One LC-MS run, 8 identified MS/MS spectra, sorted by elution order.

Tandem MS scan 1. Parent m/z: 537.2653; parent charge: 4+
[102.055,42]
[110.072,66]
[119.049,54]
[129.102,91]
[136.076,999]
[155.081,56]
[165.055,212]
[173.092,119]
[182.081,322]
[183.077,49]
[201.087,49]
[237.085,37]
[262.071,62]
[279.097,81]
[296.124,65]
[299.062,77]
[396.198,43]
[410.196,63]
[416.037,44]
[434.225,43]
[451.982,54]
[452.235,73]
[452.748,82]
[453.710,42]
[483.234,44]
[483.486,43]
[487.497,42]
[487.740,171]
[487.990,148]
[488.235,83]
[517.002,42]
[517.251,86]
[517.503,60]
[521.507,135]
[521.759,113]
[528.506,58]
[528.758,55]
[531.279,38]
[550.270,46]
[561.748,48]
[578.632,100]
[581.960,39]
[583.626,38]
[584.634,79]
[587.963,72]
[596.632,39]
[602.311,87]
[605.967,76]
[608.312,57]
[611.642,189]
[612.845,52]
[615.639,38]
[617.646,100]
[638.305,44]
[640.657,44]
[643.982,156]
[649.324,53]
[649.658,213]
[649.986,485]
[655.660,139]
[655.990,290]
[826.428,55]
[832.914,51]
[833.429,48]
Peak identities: 182.081 = y1 +Y, 296.124 = y2 +N, 615.639 = y15 3+, 649.324 = y16 3+ +T, 201.087 = b2 +EA, 617.646 = b16 3+, 655.660 = b17 3+ +N, 279.097 = y2-NH3, 183.077 = b2-H2O, 410.196 = b7-H2O 2+, 453.710 = b8-H2O 2+, 561.748 = b10-H2O 2+, 102.055 = a1, 173.092 = a2, 110.072 = H immonium, 136.076 = Y immonium, 655.990 = b17 3+ isotope
Putative peptide: EATHRNQSSENKRQLANY - 90%
Precursor mass error: +0.4 ppm; Share of listed intensity explained: 39%; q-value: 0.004

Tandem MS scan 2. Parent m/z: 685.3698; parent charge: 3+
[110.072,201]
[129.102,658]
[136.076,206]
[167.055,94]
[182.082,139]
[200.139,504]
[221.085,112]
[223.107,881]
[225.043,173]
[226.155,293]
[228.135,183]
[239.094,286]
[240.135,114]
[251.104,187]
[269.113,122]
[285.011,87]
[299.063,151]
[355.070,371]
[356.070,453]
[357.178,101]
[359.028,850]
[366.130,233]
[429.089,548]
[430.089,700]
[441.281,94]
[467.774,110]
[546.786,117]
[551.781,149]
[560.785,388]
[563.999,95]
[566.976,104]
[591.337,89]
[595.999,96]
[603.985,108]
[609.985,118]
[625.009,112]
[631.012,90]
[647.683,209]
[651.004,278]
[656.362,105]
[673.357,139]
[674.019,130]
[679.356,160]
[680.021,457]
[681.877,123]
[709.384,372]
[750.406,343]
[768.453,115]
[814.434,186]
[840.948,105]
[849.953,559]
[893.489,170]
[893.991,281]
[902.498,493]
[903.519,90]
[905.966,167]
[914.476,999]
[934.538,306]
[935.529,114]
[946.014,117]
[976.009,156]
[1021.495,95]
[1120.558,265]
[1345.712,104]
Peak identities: 182.082 = y1 +Y, 269.113 = y2 +S, 709.384 = y6, 934.538 = y8 +PK, 467.774 = y8 2+, 902.498 = y15 2+, 656.362 = y16 3+ +Y, 251.104 = b2 +SY, 366.130 = b3 +D, 1021.495 = b8, 1120.558 = b9 +V, 560.785 = b9 2+, 1345.712 = b11 +PK, 673.357 = b11 2+, 893.489 = b15 2+, 893.991 = y15-NH3 2+, 551.781 = b9-H2O 2+, 223.107 = a2, 679.356 = precursor-H2O 3+, 441.281 = KPKS internal, 136.076 = Y immonium
Putative peptide: SYDIEERKVPKPKSKSY - 90%
Precursor mass error: +1.5 ppm; Share of listed intensity explained: 31%; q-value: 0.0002

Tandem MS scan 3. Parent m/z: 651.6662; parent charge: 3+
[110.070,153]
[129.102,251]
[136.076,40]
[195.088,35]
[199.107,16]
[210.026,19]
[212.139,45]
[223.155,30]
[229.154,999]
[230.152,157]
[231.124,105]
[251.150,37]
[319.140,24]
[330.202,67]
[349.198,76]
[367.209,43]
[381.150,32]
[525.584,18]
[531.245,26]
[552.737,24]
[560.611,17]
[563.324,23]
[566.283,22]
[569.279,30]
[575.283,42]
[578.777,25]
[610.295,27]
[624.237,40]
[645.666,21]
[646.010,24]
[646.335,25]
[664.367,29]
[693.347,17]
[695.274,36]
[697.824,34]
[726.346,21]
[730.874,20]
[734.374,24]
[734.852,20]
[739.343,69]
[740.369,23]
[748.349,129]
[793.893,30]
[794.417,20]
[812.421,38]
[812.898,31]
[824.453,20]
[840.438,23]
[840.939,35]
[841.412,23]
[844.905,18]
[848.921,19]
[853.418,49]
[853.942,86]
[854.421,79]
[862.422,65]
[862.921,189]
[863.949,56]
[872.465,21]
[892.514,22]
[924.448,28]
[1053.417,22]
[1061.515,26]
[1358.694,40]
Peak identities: 229.154 = y2 +PL, 330.202 = y3 +T, 892.514 = y8, 793.893 = y15 2+, 862.422 = y16 2+ +H, 575.283 = y16 3+, 230.152 = b2 +TK, 367.209 = b3 +H, 610.295 = b6 +GAD, 531.245 = b10 2+, 862.921 = b16 2+, 853.418 = y16-H2O 2+, 212.139 = b2-H2O, 349.198 = b3-H2O, 693.347 = b13-H2O 2+, 645.666 = precursor-H2O 3+, 195.088 = HG internal, 199.107 = TP internal, 381.150 = HGAD internal, 110.070 = H immonium, 136.076 = Y immonium
Putative peptide: TKHGADQDAHTKLGYTPL - 90%
Precursor mass error: +0.8 ppm; Share of listed intensity explained: 56%; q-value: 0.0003

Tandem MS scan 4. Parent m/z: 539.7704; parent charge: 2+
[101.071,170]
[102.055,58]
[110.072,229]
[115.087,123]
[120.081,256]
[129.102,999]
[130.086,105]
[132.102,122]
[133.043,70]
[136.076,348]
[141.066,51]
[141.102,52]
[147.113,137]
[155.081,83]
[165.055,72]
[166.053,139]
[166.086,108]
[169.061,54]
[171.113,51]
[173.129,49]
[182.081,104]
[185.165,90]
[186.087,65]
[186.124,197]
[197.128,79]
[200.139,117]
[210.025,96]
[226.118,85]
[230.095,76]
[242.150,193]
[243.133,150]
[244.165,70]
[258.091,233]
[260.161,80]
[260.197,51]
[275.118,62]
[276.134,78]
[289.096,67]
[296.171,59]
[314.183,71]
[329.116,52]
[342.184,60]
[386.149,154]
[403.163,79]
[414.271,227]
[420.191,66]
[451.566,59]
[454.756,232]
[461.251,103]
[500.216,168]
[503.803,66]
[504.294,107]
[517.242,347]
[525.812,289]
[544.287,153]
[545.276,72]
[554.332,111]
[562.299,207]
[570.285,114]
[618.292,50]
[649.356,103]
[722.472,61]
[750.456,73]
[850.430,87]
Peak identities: 132.102 = y1 +L, 260.161 = y2 +Q, 420.191 = y3 +C(+57.02), 517.242 = y4 +P, 618.292 = y5 +T, 186.124 = b2 +GK, 314.183 = b3 +Q, 461.251 = b4 +F, 562.299 = b5 +T, 242.150 = y2-H2O, 243.133 = y2-NH3, 403.163 = y3-NH3, 500.216 = y4-NH3, 296.171 = b3-H2O, 544.287 = b5-H2O, 545.276 = b5-NH3, 386.149 = PC(+57.02)Q internal, 101.071 = Q immonium, 120.081 = F immonium, 133.043 = C(cam) immonium
Putative peptide: GKQFTPC(+57.02)QL - 99%
Precursor mass error: -1.4 ppm; Share of listed intensity explained: 33%; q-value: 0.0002

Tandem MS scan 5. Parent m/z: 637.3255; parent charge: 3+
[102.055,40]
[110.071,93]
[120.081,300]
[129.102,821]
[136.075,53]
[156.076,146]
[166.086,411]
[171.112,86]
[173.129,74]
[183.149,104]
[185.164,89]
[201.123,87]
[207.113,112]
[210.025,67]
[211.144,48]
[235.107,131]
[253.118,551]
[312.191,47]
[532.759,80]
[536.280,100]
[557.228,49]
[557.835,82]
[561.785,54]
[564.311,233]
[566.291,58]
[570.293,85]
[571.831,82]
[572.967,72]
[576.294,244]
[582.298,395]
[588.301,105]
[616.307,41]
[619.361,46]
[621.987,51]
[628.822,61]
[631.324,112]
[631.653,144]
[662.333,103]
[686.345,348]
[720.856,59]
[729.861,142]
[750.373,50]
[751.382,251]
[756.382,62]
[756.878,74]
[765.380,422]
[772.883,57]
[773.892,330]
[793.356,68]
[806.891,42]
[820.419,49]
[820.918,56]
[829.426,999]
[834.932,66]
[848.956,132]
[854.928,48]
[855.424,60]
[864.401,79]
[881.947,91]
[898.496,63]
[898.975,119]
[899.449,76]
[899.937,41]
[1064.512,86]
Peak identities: 166.086 = y1 +F, 253.118 = y2 +S, 662.333 = y11 2+, 855.424 = y15 2+, 201.123 = b2 +IS, 564.311 = b10 2+, 686.345 = b12 2+ +ED, 729.861 = b13 2+ +S, 765.380 = b14 2+ +A, 829.426 = b15 2+ +K, 235.107 = y2-H2O, 720.856 = b13-H2O 2+, 820.419 = b15-H2O 2+, 820.918 = b15-NH3 2+, 173.129 = a2, 631.324 = precursor-H2O 3+, 631.653 = precursor-NH3 3+, 171.112 = LG internal, 102.055 = E immonium, 120.081 = F immonium
Putative peptide: ISLGTDRRLDEDSAKSF - 99%
Precursor mass error: +0.3 ppm; Share of listed intensity explained: 47%; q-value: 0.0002

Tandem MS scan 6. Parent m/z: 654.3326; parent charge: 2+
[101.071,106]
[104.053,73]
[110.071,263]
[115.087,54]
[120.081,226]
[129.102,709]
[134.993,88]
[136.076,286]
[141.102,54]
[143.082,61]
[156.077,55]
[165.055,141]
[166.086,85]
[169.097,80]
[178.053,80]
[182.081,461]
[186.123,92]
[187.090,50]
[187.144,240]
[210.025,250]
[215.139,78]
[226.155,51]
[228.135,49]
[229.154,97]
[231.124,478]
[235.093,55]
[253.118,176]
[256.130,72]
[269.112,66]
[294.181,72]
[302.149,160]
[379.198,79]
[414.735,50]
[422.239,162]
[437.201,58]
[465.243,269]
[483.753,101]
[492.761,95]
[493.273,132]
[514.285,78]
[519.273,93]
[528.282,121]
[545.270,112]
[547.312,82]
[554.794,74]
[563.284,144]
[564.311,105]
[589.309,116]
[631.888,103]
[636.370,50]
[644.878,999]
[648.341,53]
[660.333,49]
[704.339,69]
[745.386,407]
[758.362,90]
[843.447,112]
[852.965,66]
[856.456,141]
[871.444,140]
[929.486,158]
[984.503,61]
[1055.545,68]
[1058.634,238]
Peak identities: 182.081 = y1 +Y, 253.118 = y2 +A, 648.341 = y6, 745.386 = y7 +P, 186.123 = b2 +GK, 563.284 = b5 +EFT, 660.333 = b6 +P, 379.198 = b7 2+ +P, 856.456 = b8 +V, 492.761 = b9 2+ +Q, 1055.545 = b10 +A, 528.282 = b10 2+, 169.097 = b2-NH3, 545.270 = b5-H2O, 483.753 = b9-H2O 2+, 519.273 = b10-H2O 2+, 554.794 = b11-H2O 2+, 294.181 = PPV internal, 422.239 = PPVQ internal, 493.273 = PPVQA internal, 564.311 = PPVQAA internal, 101.071 = Q immonium, 120.081 = F immonium, 136.076 = Y immonium
Putative peptide: GKEFTPPVQAAY - 99%
Precursor mass error: -3.9 ppm; Share of listed intensity explained: 36%; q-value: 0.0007

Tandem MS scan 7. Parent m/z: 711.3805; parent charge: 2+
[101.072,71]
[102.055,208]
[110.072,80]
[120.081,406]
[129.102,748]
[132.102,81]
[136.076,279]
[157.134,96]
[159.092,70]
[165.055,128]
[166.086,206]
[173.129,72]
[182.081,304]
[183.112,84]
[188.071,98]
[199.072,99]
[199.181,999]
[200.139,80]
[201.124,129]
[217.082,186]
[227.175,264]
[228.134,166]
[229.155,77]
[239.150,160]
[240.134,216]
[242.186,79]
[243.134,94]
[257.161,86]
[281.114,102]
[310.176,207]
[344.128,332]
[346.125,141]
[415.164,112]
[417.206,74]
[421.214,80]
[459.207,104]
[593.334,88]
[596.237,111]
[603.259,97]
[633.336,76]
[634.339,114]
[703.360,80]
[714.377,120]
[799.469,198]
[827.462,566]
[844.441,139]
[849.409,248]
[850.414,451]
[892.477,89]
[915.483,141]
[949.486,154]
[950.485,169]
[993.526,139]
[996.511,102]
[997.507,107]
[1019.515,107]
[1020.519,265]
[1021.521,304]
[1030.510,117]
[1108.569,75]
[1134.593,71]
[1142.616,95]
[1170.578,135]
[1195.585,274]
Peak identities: 166.086 = y1 +F, 281.114 = y2 +D, 593.334 = y5 +KLA, 892.477 = y8 +GEL, 993.526 = y9 +T, 1195.585 = y11 +SD, 227.175 = b2 +LI, 199.181 = a2, 102.055 = E immonium, 120.081 = F immonium
Putative peptide: LISDTGELKLADF - 99%
Precursor mass error: +1.0 ppm; Share of listed intensity explained: 24%; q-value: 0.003

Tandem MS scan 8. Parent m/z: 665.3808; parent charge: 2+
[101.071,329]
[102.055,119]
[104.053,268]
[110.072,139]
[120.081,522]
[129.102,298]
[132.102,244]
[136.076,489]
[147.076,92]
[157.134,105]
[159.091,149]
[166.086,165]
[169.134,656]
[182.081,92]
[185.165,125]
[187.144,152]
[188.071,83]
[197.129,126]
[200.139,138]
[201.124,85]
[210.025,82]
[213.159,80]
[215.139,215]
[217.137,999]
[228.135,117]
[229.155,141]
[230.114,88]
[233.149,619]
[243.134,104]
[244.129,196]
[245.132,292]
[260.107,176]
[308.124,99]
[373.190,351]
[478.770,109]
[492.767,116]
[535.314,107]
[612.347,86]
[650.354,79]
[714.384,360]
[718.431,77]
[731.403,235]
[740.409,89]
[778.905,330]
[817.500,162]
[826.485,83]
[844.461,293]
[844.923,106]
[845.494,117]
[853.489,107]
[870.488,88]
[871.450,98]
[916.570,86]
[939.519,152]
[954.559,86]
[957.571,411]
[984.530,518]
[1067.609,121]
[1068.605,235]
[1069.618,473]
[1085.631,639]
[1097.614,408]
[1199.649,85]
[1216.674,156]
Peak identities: 132.102 = y1 +L, 233.149 = y2 +T, 731.403 = y6, 957.571 = y8 +LL, 1085.631 = y9 +Q, 1216.674 = y10 +M, 245.132 = b2 +IM, 373.190 = b3 +Q, 870.488 = b7, 984.530 = b8 +N, 492.767 = b8 2+, 1097.614 = b9 +L, 215.139 = y2-H2O, 714.384 = y6-NH3, 826.485 = y7-H2O, 1068.605 = y9-NH3, 1199.649 = y10-NH3, 217.137 = a2, 1069.618 = a9, 200.139 = NL-CO internal, 228.135 = NL internal, 260.107 = MQ internal, 101.071 = Q immonium, 104.053 = M immonium
Putative peptide: IMQLLRDNLTL - 99%
Precursor mass error: -1.2 ppm; Share of listed intensity explained: 54%; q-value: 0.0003

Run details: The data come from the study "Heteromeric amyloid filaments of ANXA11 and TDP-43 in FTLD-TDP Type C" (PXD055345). The biological source of the sample is Homo sapiens. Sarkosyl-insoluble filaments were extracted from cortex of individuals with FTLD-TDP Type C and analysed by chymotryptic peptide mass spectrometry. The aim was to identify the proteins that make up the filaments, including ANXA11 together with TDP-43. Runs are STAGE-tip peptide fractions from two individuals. Conditions of this sample: material: prefrontal cortex, sarkosyl-insoluble filament extract; clinical group: FTLD-TDP type C; extract: sarkosyl-insoluble, chymotrypsin digest; fraction: 3. Cleavage enzyme: chymotrypsin. MS2 spectra: HCD, acquired on Q Exactive Plus.